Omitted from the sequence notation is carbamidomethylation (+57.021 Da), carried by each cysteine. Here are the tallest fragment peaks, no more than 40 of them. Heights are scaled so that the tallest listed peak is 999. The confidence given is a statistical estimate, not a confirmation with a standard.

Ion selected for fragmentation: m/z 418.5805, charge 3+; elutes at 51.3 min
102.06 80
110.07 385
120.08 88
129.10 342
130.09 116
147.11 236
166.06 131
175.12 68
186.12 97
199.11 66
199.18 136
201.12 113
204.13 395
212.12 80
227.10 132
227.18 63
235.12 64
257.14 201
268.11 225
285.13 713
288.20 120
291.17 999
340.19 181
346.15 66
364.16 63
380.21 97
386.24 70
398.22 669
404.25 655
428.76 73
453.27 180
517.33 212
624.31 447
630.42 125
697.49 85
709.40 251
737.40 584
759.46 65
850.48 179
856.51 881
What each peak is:
m/z 147.11: y(1) +K
m/z 204.13: y(2) +G
m/z 291.17: y(3) +S
m/z 404.25: y(4) +I
m/z 517.33: y(5) +L
m/z 630.42: y(6) +L
m/z 759.46: y(7) +E
m/z 856.51: y(8) +P
m/z 428.76: y(8)²⁺
m/z 398.22: b(3) +LFH
m/z 624.31: b(5) +PE
m/z 737.40: b(6) +L
m/z 850.48: b(7) +L
m/z 129.10: y(1)-H2O
m/z 130.09: y(1)-NH3
m/z 186.12: y(2)-H2O
m/z 386.24: y(4)-H2O
m/z 380.21: b(3)-H2O
m/z 709.40: a(6)
m/z 199.11: PE-CO internal
m/z 199.18: LL-CO internal
m/z 201.12: IS internal
m/z 227.10: PE internal
m/z 227.18: LL internal
m/z 235.12: HP internal
m/z 257.14: FH-CO internal
m/z 285.13: FH internal
m/z 340.19: PEL internal
m/z 346.15: HPE-H2O internal
m/z 364.16: HPE internal
m/z 453.27: PELL internal
m/z 102.06: E immonium
m/z 110.07: H immonium
m/z 120.08: F immonium
Call: LFHPELLISGK (99%)
Formula: C60H96N14O15; Calculated monoisotopic mass: 1252.7180 Da; Error: +1.4 ppm; Matched intensity: 93%; Bonds covered: 8 of 10; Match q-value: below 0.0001; Source protein: Tubulin alpha chain (SMACR_04628, A0A8S9A4Y9); Position in protein: 87-97; Protein's organism: Sordaria macrospora; Order not shown by the fragments: L1-H3

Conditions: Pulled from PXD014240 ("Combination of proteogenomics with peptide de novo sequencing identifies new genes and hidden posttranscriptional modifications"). The material is from Sordaria macrospora. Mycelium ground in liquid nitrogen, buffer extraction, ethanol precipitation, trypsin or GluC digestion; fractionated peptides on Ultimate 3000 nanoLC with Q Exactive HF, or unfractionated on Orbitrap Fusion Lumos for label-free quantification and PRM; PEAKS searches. Sample details: strain: R19027 (wild type); genotype: wild type; genome: PRJNA391581; material: mycelium; time: 7 days; medium: BMM liquid medium; method: trypsin digestion, pH 8. The enzyme used for digestion was trypsin.